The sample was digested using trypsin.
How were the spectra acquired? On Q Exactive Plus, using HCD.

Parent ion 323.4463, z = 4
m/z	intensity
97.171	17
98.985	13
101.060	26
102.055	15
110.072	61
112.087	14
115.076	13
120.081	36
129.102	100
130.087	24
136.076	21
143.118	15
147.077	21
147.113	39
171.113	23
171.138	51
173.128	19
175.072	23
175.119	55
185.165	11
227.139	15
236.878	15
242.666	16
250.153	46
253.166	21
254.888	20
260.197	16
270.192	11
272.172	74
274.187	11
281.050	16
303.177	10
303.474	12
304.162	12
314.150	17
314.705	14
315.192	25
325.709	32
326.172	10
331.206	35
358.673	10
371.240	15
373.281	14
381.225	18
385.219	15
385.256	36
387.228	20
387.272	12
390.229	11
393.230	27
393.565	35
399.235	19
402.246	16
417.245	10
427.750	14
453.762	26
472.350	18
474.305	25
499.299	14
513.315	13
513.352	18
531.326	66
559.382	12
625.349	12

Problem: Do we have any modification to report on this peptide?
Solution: No reportable modification.

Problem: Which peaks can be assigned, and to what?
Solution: imm E 102.055 | imm H 110.072 | imm R-17 112.087 | y1 175.119 | b2-17 253.166 | b2 270.192 | y2 272.172 | y5^2 325.709 | a3 371.240 | b3-18 381.225 | y3 385.256 | y6^2 390.229 | y9^3 393.230 | y9^3 iso1 393.565 | b3 399.235 | b7^2 453.762 | y4 513.352

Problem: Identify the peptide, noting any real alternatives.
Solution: LRELEHKIPR
Est. probability: 0.99
Also possible: nothing close

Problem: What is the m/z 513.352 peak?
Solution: The peak at m/z 513.352 is assigned to y4, which represents the last 4 residues (KIPR), charge 1+.